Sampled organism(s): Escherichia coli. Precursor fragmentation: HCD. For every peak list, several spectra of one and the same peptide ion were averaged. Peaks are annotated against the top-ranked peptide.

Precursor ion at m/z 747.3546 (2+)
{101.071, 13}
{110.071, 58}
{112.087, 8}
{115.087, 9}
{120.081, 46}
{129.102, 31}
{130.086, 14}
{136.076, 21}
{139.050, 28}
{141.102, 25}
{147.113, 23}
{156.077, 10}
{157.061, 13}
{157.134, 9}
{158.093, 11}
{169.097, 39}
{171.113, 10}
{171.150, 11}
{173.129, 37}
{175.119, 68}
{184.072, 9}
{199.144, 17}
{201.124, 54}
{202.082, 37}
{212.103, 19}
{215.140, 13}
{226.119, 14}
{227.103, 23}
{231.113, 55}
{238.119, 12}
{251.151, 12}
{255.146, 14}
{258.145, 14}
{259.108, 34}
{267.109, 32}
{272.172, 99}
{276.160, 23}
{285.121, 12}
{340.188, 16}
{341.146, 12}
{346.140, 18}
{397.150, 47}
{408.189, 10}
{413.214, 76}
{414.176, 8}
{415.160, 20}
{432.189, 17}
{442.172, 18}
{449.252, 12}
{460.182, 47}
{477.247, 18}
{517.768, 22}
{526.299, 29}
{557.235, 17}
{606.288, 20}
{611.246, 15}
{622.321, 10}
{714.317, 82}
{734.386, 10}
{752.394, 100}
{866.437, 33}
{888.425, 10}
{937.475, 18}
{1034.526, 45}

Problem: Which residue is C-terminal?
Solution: Lysine, symbol K.

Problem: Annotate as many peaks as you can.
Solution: 147.113: y1 +K, 413.214: y3 +HE, 526.299: y4 +I, 752.394: y6 +PE, 866.437: y7 +N, 937.475: y8 +A, 1034.526: y9 +P, 517.768: y9(2+), 259.108: b2 +Q[Gln->pyro-Glu]F, 346.140: b3 +S, 460.182: b4 +N, 557.235: b5 +P, 129.102: y1-H2O, 130.086: y1-NH3, 258.145: y2-H2O, 734.386: y6-H2O, 442.172: b4-H2O, 611.246: b6-NH3, 231.113: a2, 432.189: a4, 141.102: PA-CO internal, 169.097: PA internal, 184.072: SN-H2O internal, 202.082: SN internal, 212.103: NP internal, 227.103: PE internal, 251.151: IH internal, 267.109: HE internal, 340.188: PEI internal, 341.146: NPE internal, 477.247: PEIH internal, 606.288: PEIHE internal, 622.321: PANPEI internal, 110.071: imm H, 120.081: imm F

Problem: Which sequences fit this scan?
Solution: Q[Gln->pyro-Glu]FSNPANPEIHEK 0.99

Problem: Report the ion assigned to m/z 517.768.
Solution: The annotation at m/z 517.768 is y9(2+), which stands for the last 9 residues (PANPEIHEK), charge 2+.

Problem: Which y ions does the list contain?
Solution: y1, y3, y4, y6, y7, y8 and y9.